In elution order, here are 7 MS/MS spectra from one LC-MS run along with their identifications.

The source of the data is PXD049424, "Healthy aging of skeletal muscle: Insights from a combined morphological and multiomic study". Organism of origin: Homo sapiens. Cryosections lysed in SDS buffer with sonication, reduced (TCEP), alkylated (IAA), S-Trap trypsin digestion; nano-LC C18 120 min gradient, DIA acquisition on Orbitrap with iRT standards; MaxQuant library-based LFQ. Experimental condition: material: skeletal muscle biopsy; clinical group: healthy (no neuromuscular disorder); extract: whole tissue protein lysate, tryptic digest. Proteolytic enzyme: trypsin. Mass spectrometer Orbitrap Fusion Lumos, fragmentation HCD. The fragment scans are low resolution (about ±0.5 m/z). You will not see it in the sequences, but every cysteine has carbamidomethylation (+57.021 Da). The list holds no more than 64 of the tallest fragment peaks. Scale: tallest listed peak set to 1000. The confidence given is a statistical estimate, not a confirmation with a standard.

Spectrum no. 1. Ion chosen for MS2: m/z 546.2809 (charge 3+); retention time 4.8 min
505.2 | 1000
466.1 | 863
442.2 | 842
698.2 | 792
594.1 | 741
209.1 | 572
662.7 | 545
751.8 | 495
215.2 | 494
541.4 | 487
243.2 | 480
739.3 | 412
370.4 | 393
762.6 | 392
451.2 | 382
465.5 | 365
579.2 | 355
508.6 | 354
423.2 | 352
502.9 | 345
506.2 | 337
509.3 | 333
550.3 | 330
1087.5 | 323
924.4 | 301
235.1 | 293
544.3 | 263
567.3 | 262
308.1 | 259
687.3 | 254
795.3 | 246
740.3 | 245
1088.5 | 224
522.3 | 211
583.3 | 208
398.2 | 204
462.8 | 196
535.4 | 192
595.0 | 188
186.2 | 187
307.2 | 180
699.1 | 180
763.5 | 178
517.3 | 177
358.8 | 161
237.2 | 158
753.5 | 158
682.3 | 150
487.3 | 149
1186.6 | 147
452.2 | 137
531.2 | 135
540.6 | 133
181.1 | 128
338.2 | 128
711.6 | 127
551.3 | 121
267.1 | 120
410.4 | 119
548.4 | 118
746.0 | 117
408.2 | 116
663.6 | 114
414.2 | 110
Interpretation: IEAHVYGKPHPTCK - almost certain
Fragment ions:
m/z 307.2: y2+
m/z 408.2: y3+
m/z 505.2: y4+
m/z 739.3: y6+
m/z 370.4: y6++
m/z 924.4: y8+
m/z 462.8: y8++
m/z 1087.5: y9+
m/z 544.3: y9++
m/z 1186.6: y10+
m/z 594.1: y10++
m/z 662.7: y11++
m/z 442.2: y11+++
m/z 698.2: y12++
m/z 762.6: y13++
m/z 508.6: y13+++
m/z 243.2: b2+
m/z 451.2: b4+
m/z 550.3: b5+
m/z 746.0: b13++
m/z 487.3: y4-H2O+
m/z 535.4: y9-H2O++
m/z 753.5: y13-H2O++
m/z 215.2: a2+
m/z 522.3: a5+
m/z 540.6: precursor-H2O+++
m/z 452.2: b4+ 13C
m/z 506.2: y4+ 13C
m/z 551.3: b5+ 13C
m/z 740.3: y6+ 13C
m/z 1088.5: y9+ 13C

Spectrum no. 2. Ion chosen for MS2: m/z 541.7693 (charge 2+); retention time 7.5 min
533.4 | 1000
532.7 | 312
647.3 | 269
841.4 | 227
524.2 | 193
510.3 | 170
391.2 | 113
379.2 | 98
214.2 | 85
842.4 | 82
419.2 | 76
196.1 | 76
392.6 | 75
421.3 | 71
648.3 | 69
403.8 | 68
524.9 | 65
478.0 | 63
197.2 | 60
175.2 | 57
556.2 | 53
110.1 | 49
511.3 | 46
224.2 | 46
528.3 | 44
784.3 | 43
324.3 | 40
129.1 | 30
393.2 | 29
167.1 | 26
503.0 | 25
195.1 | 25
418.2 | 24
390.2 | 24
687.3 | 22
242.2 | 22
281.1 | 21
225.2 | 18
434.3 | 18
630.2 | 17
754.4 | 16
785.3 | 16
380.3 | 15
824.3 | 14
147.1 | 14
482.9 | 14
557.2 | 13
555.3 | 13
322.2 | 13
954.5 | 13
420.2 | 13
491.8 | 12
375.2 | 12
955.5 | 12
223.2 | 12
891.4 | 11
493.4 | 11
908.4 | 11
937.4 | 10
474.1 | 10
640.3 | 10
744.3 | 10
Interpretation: QLGHHMGFR - almost certain
Fragment ions:
m/z 175.2: y1+
m/z 322.2: y2+
m/z 379.2: y3+
m/z 510.3: y4+
m/z 647.3: y5+
m/z 324.3: y5++
m/z 784.3: y6+
m/z 841.4: y7+
m/z 421.3: y7++
m/z 478.0: y8++
m/z 242.2: b2+
m/z 224.2: b2-H2O+
m/z 281.1: b3-H2O+
m/z 418.2: b4-H2O+
m/z 419.2: b4-NH3+
m/z 556.2: b5-NH3+
m/z 687.3: b6-NH3+
m/z 214.2: a2+
m/z 532.7: precursor-H2O++
m/z 110.1: immonium H
m/z 380.3: y3+ 13C
m/z 420.2: b4-NH3+ 13C
m/z 511.3: y4+ 13C
m/z 557.2: b5-NH3+ 13C
m/z 648.3: y5+ 13C
m/z 785.3: y6+ 13C
m/z 842.4: y7+ 13C

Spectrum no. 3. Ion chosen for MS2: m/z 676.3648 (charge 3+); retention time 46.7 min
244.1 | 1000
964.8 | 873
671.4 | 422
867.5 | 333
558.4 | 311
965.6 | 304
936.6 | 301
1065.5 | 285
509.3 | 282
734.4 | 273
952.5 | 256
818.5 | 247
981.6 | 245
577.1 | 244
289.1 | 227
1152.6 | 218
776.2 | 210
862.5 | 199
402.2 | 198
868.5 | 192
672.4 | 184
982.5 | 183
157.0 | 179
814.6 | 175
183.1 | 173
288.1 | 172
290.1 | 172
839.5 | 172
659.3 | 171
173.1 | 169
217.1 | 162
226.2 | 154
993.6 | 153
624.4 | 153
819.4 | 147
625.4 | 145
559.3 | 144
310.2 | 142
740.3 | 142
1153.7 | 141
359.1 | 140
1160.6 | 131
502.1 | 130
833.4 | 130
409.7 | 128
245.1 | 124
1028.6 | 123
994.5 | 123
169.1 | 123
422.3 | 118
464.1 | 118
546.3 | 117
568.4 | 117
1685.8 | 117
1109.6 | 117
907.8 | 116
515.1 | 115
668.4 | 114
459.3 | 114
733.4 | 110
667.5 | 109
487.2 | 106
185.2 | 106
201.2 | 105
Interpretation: VGGGEYIELKNPVIAQDPK - almost certain
Fragment ions:
m/z 244.1: y2+
m/z 359.1: y3+
m/z 487.2: y4+
m/z 558.4: y5+
m/z 671.4: y6+
m/z 867.5: y8+
m/z 981.6: y9+
m/z 1109.6: y10+
m/z 733.4: y13++
m/z 814.6: y14++
m/z 907.8: y16++
m/z 624.4: y17+++
m/z 964.8: y18++
m/z 157.0: b2+
m/z 1160.6: b11+
m/z 226.2: y2-H2O+
m/z 667.5: y12-H2O++
m/z 1028.6: b10-H2O+
m/z 559.3: y5+ 13C
m/z 672.4: y6+ 13C
m/z 868.5: y8+ 13C
m/z 982.5: y9+ 13C

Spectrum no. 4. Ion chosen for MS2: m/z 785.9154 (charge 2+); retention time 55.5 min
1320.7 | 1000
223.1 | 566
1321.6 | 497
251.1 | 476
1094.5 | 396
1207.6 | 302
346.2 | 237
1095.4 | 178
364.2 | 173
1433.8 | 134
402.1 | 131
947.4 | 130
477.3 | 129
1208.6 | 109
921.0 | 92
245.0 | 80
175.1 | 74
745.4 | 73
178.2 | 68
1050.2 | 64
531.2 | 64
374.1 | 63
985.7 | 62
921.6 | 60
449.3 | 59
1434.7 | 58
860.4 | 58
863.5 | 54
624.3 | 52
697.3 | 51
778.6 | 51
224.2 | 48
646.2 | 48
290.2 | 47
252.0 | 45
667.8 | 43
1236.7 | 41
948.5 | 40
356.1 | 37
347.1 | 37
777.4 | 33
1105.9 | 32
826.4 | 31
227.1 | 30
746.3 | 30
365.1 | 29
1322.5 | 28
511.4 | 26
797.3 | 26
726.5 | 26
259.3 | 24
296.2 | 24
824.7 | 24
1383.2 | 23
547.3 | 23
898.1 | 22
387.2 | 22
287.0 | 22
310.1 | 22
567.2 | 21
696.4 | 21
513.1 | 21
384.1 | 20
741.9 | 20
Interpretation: HILIFSDVVQEDR - almost certain
Fragment ions:
m/z 175.1: y1+
m/z 290.2: y2+
m/z 547.3: y4+
m/z 646.2: y5+
m/z 745.4: y6+
m/z 860.4: y7+
m/z 947.4: y8+
m/z 1094.5: y9+
m/z 1207.6: y10+
m/z 1320.7: y11+
m/z 1433.8: y12+
m/z 251.1: b2+
m/z 364.2: b3+
m/z 477.3: b4+
m/z 624.3: b5+
m/z 826.4: b7+
m/z 402.1: y3-NH3+
m/z 346.2: b3-H2O+
m/z 223.1: a2+
m/z 449.3: a4+
m/z 365.1: b3+ 13C
m/z 746.3: y6+ 13C
m/z 948.5: y8+ 13C
m/z 1095.4: y9+ 13C
m/z 1208.6: y10+ 13C
m/z 1321.6: y11+ 13C
m/z 1434.7: y12+ 13C

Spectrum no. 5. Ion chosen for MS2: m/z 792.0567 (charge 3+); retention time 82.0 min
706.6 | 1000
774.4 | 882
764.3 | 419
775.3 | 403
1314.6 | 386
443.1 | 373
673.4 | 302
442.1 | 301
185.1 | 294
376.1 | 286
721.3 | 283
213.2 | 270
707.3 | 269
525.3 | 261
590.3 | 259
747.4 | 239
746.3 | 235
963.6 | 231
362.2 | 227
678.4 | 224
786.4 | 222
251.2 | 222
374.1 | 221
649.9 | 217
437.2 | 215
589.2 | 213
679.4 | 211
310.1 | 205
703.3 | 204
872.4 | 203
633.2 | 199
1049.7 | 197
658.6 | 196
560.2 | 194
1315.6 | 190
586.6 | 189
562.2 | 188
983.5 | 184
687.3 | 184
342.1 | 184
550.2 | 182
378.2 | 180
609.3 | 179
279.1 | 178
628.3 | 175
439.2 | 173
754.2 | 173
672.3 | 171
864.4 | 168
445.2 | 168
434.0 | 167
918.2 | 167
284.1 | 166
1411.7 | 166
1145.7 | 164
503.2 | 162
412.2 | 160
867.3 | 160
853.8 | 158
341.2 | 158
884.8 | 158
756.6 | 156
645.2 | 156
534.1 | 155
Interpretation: VLYVDPEFPPDETSLFYSQK - almost certain
Fragment ions:
m/z 362.2: y3+
m/z 525.3: y4+
m/z 672.3: y5+
m/z 872.4: y7+
m/z 609.3: y10++
m/z 1314.6: y11+
m/z 1411.7: y12+
m/z 706.6: y12++
m/z 213.2: b2+
m/z 376.1: b3+
m/z 590.3: b5+
m/z 687.3: b6+
m/z 963.6: b8+
m/z 185.1: a2+
m/z 1315.6: y11+ 13C

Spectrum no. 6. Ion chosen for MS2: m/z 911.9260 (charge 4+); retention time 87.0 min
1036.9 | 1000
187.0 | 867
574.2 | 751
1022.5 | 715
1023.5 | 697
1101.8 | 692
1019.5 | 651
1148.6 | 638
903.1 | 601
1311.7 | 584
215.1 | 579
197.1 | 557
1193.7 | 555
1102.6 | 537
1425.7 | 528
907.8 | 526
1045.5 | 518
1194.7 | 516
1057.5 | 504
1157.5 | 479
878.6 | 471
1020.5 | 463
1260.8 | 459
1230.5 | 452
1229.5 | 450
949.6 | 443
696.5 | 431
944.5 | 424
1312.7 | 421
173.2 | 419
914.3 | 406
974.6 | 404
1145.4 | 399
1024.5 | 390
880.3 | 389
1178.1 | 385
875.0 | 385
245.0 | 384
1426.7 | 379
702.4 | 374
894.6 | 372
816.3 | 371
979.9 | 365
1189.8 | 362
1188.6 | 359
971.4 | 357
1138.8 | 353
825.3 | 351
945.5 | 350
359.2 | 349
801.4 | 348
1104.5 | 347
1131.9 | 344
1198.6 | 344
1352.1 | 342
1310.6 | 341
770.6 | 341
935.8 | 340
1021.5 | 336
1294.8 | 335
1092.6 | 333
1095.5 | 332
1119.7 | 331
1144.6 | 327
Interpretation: LTEDEVEKLMAGQEDSNGCINYEAFVKHIMSS - highly likely
Fragment ions:
m/z 574.2: y5+
m/z 702.4: y6+
m/z 801.4: y7+
m/z 1019.5: y9+
m/z 1148.6: y10+
m/z 1311.7: y11+
m/z 1425.7: y12+
m/z 935.8: y16++
m/z 1036.9: y18++
m/z 1193.7: y21++
m/z 1229.5: y22++
m/z 1294.8: y23++
m/z 215.1: b2+
m/z 816.3: b7+
m/z 944.5: b8+
m/z 1057.5: b9+
m/z 1188.6: b10+
m/z 197.1: b2-H2O+
m/z 1020.5: y9+ 13C
m/z 1312.7: y11+ 13C
m/z 1426.7: y12+ 13C

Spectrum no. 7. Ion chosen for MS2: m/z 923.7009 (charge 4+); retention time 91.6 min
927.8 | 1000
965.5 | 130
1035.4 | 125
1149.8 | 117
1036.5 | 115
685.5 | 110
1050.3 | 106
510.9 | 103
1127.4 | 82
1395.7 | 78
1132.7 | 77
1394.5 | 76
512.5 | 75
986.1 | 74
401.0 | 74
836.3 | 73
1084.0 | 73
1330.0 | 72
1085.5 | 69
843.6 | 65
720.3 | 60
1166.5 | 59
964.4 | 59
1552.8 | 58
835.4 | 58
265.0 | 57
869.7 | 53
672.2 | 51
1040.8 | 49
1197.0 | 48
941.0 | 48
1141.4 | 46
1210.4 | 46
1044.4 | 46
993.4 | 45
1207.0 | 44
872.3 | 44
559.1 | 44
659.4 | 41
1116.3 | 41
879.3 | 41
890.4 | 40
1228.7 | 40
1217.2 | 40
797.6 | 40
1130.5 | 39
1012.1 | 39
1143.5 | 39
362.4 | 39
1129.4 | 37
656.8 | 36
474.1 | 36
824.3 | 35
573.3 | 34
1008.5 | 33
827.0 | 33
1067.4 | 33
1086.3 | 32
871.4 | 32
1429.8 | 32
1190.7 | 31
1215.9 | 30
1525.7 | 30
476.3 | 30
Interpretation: KIEFEQFLPMMQAISNNKDQATYEDFVEGLR - almost certain
Fragment ions:
m/z 573.3: y5+
m/z 720.3: y6+
m/z 835.4: y7+
m/z 964.4: y8+
m/z 1127.4: y9+
m/z 1228.7: y10+
m/z 993.4: y17++
m/z 1050.3: y18++
m/z 1085.5: y19++
m/z 1149.8: y20++
m/z 1035.4: b8+
m/z 1394.5: b11+
m/z 1197.0: b20++
m/z 1210.4: y10-H2O+
m/z 1395.7: b11+ 13C